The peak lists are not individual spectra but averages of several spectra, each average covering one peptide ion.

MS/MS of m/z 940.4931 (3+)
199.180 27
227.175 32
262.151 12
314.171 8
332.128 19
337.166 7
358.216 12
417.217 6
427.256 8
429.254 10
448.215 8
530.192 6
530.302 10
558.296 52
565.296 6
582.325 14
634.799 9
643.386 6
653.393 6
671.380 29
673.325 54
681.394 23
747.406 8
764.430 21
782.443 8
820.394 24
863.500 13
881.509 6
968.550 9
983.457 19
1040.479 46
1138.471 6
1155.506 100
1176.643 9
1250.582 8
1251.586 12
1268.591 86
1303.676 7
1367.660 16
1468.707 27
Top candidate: IIMAEIPSLLGNVTVIN(deam)GYFPQGESR (confidence 99%)
Chemical formula: C127H203N31O39S
Theoretical neutral mass: 2818.4575 Da
Explained intensity: 82%
Order not fixed by the main ion series: P7-L9, L10-V13, P21-Q22, G23-E24, S25-R26
Assigned peaks:
- a2, 199.180
- b2, 227.175
- y2, 262.151
- internal AEI, 314.171
- internal MAE, 332.128
- y6^2, 337.166
- b3, 358.216
- b4, 429.254
- y4, 448.215
- a5, 530.302
- b5, 558.296
- internal PSLLGN, 582.325
- y11^2, 634.799
- a6, 643.386
- b6, 671.380
- y6, 673.325
- y7, 820.394
- b9, 968.550
- y8, 983.457
- y9, 1040.479
- y10-17, 1138.471
- y10, 1155.506
- y11-18, 1250.582
- y11, 1268.591
- y12, 1367.660
- y13, 1468.707

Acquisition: organism=Escherichia coli. These are HCD spectra.